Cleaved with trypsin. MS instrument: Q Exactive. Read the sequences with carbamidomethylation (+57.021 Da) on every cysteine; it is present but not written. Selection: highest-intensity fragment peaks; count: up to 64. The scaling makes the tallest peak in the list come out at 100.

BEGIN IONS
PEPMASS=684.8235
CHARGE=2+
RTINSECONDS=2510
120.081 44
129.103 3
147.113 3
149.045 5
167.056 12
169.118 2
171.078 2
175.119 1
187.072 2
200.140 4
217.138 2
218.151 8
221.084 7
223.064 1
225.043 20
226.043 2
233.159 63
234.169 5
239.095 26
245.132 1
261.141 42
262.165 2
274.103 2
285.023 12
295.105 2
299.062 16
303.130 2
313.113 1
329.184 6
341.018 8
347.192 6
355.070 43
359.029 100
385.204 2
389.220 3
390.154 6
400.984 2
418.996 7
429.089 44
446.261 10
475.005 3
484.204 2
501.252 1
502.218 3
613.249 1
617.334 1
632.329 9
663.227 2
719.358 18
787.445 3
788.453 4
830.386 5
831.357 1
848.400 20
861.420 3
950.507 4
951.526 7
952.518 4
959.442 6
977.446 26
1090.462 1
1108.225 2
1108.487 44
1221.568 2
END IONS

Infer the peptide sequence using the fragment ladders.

Precursor: m/z 684.8235; charge: 2+; neutral mass: 1367.632 Da.

y ions, from the C-terminus, starting at water plus a proton (19.018):
y1 147.113: +128.095 = K
y2 218.151: +71.038 = A
y3 347.192: +129.041 = E
y4 446.261: +99.069 = V
y 632.329: +186.068 = a gap, perhaps W, or A + D, or E + G
y 719.358: +87.029 = S
y 848.400: +129.042 = E
y 977.446: +129.046 = E
y 1108.487: +131.041 = M
y 1221.568: +113.081 = L/I
From the last y ion to the whole peptide (MH+): 147.07 = F

So far the sequence reads FLMEES{186.068}VEAK, with masses in place of the unread parts. Mass does not tell L from I, so L stands for either.

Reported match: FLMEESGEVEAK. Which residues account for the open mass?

186.068 Da is GE, whose residues add up to 186.064.
The whole peptide comes to 1367.628 Da, against 1367.632 measured.

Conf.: very high
Assigned peaks: 147.113 -> y1; 218.151 -> y2; 347.192 -> y3; 446.261 -> y4; 632.329 -> y6; 719.358 -> y7; 848.400 -> y8; 977.446 -> y9; 1108.487 -> y10; 1221.568 -> y11; 129.103 -> y1-H2O; 200.140 -> y2-H2O; 329.184 -> y3-H2O; 830.386 -> y8-H2O; 959.442 -> y9-H2O; 274.103 -> internal-ESG; 120.081 -> imm. F